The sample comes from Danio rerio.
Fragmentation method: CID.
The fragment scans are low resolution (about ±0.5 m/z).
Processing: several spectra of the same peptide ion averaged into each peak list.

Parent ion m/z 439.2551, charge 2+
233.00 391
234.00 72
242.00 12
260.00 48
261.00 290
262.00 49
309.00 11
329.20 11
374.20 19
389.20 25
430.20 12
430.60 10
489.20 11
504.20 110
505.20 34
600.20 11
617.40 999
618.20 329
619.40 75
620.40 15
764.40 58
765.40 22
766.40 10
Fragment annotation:
y2+ 260.00
y3+ 389.20
y4+ 504.20
y5+ 617.40
y6+ 764.40
b2+ 261.00
b3+ 374.20
b4+ 489.20
a2+ 233.00
y4+ M+1 505.20
y6+ M+1 765.40
Peptide candidates:
1. LFIDELK - 99%
Share of listed intensity explained: 76%